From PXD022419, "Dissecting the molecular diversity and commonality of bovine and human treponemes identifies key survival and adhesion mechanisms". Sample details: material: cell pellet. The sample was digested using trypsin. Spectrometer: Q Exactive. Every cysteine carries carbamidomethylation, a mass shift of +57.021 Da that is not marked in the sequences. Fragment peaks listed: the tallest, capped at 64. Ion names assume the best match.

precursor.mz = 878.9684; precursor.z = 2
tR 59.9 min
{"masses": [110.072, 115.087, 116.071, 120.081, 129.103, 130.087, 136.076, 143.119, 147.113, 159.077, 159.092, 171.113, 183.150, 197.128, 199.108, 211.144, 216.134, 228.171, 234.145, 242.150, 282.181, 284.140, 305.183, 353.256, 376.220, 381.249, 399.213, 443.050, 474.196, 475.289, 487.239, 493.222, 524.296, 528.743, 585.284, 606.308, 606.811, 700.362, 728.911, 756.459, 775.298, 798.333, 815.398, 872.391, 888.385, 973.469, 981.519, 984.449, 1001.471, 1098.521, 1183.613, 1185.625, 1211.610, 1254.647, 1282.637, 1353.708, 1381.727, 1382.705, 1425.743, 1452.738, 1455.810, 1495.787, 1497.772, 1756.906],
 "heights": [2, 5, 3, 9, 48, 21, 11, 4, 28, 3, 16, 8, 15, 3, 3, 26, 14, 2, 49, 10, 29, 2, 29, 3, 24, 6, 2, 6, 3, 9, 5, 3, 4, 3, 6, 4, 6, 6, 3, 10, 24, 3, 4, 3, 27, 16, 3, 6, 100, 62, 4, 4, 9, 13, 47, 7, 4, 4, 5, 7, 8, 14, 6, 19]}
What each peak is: [(129.103, "y1-H2O"), (130.087, "y1-NH3"), (143.119, "int. AV-CO"), (147.113, "y1"), (159.077, "int. AS"), (159.092, "Imm-W"), (171.113, "int. AV"), (183.150, "int. LP-CO"), (211.144, "int. LP"), (216.134, "y2-H2O"), (234.145, "y2"), (242.150, "int. AVA"), (282.181, "int. PLA"), (305.183, "y3"), (376.220, "y4"), (381.249, "int. PLAV"), (474.196, "int. DDRS"), (475.289, "y5"), (606.308, "b10++"), (756.459, "y8"), (775.298, "b6"), (888.385, "b7"), (973.469, "a8"), (984.449, "b8-NH3"), (1001.471, "b8"), (1098.521, "b9"), (1183.613, "a10"), (1211.610, "b10"), (1254.647, "a11"), (1282.637, "b11"), (1381.727, "b12"), (1452.738, "b13"), (1455.810, "y14")]
Peptide candidates:
1. WDDRSDLLPLAVAASK (prob. 99%)
Elemental formula: C78H125N21O25
Calculated monoisotopic mass: 1755.9155 Da
Error: +3.8 ppm
Matched intensity: 81%
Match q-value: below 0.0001
Protein match: Sugar ABC transporter substrate-binding protein (FUT82_05780, A0AAE6M7A2)
Residues: 118-133
Measured neutral mass: 1755.922 Da
Residues whose order the peaks leave open: W1-D2, D3-D6